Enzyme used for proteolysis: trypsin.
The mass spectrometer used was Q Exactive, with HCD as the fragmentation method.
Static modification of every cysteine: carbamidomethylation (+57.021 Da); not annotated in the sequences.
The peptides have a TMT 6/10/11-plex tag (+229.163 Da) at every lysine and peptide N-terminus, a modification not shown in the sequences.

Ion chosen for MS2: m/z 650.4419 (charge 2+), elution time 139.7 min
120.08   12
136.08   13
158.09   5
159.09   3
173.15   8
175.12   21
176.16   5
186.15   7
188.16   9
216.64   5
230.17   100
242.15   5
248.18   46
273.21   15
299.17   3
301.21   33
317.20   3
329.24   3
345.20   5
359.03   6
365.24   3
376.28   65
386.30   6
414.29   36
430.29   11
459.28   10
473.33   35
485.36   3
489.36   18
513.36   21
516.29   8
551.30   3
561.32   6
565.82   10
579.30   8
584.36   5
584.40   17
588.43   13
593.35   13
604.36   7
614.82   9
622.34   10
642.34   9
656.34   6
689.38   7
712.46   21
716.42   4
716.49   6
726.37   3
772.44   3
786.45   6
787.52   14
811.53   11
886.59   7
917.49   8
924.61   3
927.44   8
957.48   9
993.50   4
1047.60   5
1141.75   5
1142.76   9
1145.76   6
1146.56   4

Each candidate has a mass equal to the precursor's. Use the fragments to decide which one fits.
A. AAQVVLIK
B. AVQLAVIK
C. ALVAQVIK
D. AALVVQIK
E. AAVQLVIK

C, peptide ALVAQVIK.

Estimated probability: 99%
Matched peaks: {"y1": 376.28, "y2": 489.36, "y3": 588.43, "y4": 716.49, "y5": 787.52, "y6": 886.59, "b1": 301.21, "b2": 414.29, "b3": 513.36, "b4": 584.40, "b5": 712.46, "b6": 811.53, "b7": 924.61, "a1": 273.21, "a2": 386.30, "a3": 485.36, "internal VAQ": 299.17, "tag ion": 230.17}